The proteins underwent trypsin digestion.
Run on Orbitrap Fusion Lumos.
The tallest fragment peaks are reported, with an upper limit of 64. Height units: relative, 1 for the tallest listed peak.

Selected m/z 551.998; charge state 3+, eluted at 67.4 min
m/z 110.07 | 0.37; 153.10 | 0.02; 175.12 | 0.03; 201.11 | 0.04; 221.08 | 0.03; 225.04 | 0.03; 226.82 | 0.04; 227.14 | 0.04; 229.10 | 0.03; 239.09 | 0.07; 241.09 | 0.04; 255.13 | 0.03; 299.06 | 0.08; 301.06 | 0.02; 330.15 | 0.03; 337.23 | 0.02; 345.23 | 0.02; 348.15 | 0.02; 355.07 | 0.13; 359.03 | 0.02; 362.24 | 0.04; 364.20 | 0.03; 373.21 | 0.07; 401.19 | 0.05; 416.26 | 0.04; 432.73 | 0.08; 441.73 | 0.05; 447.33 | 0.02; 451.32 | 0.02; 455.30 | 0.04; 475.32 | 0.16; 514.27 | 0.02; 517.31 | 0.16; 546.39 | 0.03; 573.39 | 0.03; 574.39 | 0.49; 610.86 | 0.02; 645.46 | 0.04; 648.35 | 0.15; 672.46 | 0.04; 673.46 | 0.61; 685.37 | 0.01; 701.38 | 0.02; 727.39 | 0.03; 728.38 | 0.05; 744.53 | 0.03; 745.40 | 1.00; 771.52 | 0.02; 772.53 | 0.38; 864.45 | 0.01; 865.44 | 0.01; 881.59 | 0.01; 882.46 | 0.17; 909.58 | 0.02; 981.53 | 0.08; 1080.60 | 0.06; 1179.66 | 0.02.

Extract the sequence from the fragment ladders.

The 3+ precursor at m/z 551.998 corresponds to a neutral mass of 1652.972 Da.

Here is the y series, read from the C-terminus and starting from water plus a proton (19.018):
y1 175.12: +156.10 = R
y3 345.23: +170.11 = perhaps A + V, or G + L/I (order unknown)
y4 416.26: +71.03 = A
y5 517.31: +101.05 = T
y6 648.35: +131.04 = M
y7 745.40: +97.05 = P
y8 882.46: +137.06 = H
y9 981.53: +99.07 = V
y10 1080.60: +99.07 = V
y11 1179.66: +99.06 = V
MH+ minus the last y ion: 474.32 = perhaps A + V, or G + L/I, after taking off the terminal +304.21 (order unknown)

The b ions, taken from the N-terminus, build up from a proton (1.007):
b1 362.24: +361.23 = G with the terminal +304.21
b2 475.32: +113.08 = L/I
b3 574.39: +99.07 = V
b4 673.46: +99.07 = V
b5 772.53: +99.07 = V
b6 909.58: +137.05 = H

Together the steps give (+304.21)-GLVVVHPMTA{170.11}R, with each open stretch written as its mass. L is written for L/I.

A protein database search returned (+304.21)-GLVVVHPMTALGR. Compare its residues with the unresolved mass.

- LG: calculated 170.106, observed 170.11
Total: 1652.972 Da calculated, 1652.972 Da from the precursor.

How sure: secure
Peak annotations: 110.07 = immonium H; 175.12 = y1; 201.11 = internal-PM-CO; 229.10 = internal-PM; 330.15 = internal-PMT; 345.23 = y3; 362.24 = b1; 364.20 = y7-H2O++; 373.21 = y7++; 401.19 = internal-PMTA; 416.26 = y4; 432.73 = y8-H2O++; 441.73 = y8++; 447.33 = a2; 455.30 = b6++; 475.32 = b2; 514.27 = internal-PMTAL; 517.31 = y5; 546.39 = a3; 574.39 = b3; 610.86 = b9-H2O++; 645.46 = a4; 648.35 = y6; 673.46 = b4; 727.39 = y7-H2O; 728.38 = y7-NH3; 744.53 = a5; 745.40 = y7; 772.53 = b5; 864.45 = y8-H2O; 865.44 = y8-NH3; 881.59 = a6; 882.46 = y8; 909.58 = b6; 981.53 = y9; 1080.60 = y10; 1179.66 = y11